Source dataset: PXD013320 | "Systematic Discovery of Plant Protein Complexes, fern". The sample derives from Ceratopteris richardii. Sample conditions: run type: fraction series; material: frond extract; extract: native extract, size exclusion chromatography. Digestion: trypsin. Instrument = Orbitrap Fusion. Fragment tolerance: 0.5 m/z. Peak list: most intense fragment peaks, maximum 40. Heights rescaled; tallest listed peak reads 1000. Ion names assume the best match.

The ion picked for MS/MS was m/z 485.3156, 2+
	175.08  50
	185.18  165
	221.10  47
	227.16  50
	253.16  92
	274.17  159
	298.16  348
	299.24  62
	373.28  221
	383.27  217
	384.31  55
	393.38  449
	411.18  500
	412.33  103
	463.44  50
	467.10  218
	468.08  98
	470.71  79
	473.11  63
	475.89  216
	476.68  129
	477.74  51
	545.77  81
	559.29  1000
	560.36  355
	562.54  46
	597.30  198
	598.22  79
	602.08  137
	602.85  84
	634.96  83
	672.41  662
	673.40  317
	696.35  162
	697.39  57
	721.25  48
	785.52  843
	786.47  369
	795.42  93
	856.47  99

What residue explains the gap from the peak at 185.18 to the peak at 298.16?
The spacing comes out at 112.98. That corresponds to leucine or isoleucine (L/I), residue mass 113.08.

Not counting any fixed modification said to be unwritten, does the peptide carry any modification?
Negative.

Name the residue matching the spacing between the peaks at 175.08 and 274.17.
The spacing of 99.09 matches valine (V), whose residue mass is 99.07.

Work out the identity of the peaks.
[(175.08, "y1"), (274.17, "y2"), (373.28, "y3"), (559.29, "y4"), (672.41, "y5"), (785.52, "y6"), (393.38, "y6^2"), (856.47, "y7"), (185.18, "b2"), (298.16, "b3"), (411.18, "b4"), (597.30, "b5"), (696.35, "b6"), (795.42, "b7"), (383.27, "a4"), (412.33, "b4+i"), (560.36, "y4+i"), (598.22, "b5+i"), (673.40, "y5+i"), (697.39, "b6+i"), (786.47, "y6+i")]

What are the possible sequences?
LAILWVVR
Estimated confidence: high

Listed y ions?
y1, y2, y3, y4, y5, y6 and y7.

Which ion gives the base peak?
m/z 559.29, ion y4, the last 4 residues (WVVR), charge 1+.

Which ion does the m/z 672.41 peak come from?
m/z 672.41 corresponds to y5, i.e. the last 5 residues (LWVVR), charge 1+.